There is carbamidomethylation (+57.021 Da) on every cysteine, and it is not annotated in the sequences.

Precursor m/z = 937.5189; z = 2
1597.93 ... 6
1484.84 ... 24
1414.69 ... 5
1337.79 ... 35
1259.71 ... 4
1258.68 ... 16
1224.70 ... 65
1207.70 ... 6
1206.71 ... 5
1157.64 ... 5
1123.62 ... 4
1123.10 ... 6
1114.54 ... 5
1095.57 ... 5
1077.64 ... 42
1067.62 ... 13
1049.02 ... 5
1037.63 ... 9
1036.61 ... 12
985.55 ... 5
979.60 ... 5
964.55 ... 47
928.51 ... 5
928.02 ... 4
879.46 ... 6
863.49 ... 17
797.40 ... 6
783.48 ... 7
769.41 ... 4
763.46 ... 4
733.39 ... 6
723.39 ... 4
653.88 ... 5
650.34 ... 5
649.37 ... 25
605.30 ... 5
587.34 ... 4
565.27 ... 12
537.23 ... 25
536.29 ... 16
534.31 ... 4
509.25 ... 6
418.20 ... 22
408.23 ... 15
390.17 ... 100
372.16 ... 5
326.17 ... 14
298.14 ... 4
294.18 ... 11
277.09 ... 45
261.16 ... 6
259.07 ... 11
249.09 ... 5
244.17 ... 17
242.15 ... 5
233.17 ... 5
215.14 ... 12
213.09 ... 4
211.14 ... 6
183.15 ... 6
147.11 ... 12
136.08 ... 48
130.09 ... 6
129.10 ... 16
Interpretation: M(ox)ELFLFLTTILQNFK
Estimated probability: 0.90
Mods: oxidation on M1 | Precursor mass error: +9.2 ppm | Share of listed intensity explained: 68% | Measured neutral mass: 1873.023 Da | Order not fixed by the main ion series: M1-E2, T9-I10
What each peak is:
129.10,y1-18
130.09,y1-17
147.11,y1
213.09,b2-64
215.14,internal LT
233.17,internal LF-28
242.15,internal LQ
249.09,a2
259.07,b2-18
261.16,internal LF
277.09,b2
294.18,y2
326.17,b3-64
372.16,b3-18
390.17,b3
408.23,y3
509.25,a4
536.29,y4
537.23,b4
649.37,y5
733.39,b6-64
797.40,b6
863.49,y7
928.51,prec-18(2+)
964.55,y8
1077.64,y9
1224.70,y10
1337.79,y11
1484.84,y12
1597.93,y13

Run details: Origin (species): Mus musculus. Sample details: material: primary hepatocytes; genotype: liver-specific Cluh knockout. The enzyme used for digestion was trypsin. The measurements used Q Exactive as the mass spectrometer and HCD for fragmentation.